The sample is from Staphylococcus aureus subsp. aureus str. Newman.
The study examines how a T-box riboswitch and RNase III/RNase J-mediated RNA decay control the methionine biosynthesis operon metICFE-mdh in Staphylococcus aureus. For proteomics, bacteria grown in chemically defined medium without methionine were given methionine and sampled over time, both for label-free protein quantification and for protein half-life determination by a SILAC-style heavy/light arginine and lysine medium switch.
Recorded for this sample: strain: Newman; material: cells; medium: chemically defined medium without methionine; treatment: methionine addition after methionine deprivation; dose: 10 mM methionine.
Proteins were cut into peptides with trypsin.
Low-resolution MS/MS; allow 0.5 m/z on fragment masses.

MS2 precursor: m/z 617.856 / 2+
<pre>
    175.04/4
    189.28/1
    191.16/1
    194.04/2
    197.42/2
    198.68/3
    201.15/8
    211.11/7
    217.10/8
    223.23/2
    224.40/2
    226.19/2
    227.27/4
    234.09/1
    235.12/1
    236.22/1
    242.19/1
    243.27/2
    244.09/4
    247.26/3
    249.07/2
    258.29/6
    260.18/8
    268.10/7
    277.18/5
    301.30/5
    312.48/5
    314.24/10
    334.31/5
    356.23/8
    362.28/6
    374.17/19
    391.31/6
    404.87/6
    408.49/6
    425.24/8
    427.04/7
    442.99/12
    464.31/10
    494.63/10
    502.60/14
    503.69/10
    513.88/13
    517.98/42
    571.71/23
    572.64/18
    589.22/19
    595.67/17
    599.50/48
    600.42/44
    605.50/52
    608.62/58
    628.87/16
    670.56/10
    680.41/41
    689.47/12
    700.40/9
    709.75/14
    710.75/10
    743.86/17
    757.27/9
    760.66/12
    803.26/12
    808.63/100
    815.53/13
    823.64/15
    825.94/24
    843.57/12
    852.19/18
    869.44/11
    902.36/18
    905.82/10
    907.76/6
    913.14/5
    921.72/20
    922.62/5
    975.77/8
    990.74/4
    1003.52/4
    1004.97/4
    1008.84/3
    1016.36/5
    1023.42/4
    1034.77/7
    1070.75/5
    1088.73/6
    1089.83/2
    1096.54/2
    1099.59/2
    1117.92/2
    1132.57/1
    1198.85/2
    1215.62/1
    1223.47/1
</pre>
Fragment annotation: 201.15 b2, 243.27 y2-NH3, 260.18 y2, 314.24 b3, 404.87 y7²⁺, 464.31 y4, 517.98 y9²⁺, 608.62 precursor-H2O²⁺, 680.41 y6, 808.63 y7, 921.72 y8, 922.62 y8 M+1, 975.77 b9, 1034.77 y9, 1070.75 b10-H2O, 1088.73 b10, 1089.83 b10 M+1
Rank 1: AEILKSEGFIK (99%)
Formula: C57H95N13O17 | Calculated monoisotopic mass: 1233.6969 Da | Explained intensity: 32% | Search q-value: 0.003 | Precursor neutral mass: 1233.697 Da | Peptide ends: one end was not made by the enzyme | Order taken from the database: A1-E2, S6-E7, G8-F9